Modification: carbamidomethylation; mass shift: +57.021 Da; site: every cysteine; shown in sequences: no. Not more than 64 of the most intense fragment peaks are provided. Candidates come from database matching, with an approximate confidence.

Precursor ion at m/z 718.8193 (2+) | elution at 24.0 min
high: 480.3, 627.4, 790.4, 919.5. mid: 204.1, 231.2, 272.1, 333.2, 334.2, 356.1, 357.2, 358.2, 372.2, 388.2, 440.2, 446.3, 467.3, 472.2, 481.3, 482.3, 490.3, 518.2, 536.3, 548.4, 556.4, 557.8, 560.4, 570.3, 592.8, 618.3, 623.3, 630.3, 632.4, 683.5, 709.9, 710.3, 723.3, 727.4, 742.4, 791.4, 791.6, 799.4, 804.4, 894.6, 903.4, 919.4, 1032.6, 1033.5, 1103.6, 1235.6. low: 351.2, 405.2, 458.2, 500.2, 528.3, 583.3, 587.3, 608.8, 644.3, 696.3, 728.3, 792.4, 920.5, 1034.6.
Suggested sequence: DSSDLEYFFWK (confidence 0.99)
Calculated monoisotopic mass: 1435.6296 Da
Precursor error: -3.9 ppm
Explained intensity: 40%
Cleavages seen: 6 of 10
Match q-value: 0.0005
Protein: Pheromone-processing carboxypeptidase KEX1 (KEX1, P09620)
Precursor neutral mass: 1435.624 Da
Peptide ends: one end was not made by the enzyme
Order not shown by the fragments: D1-D4, W10-K11
Peak annotations: 272.1: b3-H2O, 333.2: y2, 405.2: b4, 480.3: y3, 481.3: y3 isotope, 490.3: a5, 500.2: b5-H2O, 518.2: b5, 627.4: y4, 709.9: p-H2O 2+, 790.4: y5, 791.4: y5 isotope, 919.5: y6, 920.5: y6 isotope, 1032.6: y7, 1033.5: y7 isotope

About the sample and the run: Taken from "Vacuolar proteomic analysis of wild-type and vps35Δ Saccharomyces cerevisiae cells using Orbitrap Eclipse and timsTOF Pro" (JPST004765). The sample was taken from Saccharomyces cerevisiae. Sample details: strain: BY4741; material: isolated vacuoles; genotype: vps35 deletion; time: stationary phase. The digest was prepared with trypsin. MS2 resolution: low (0.5 m/z tolerance).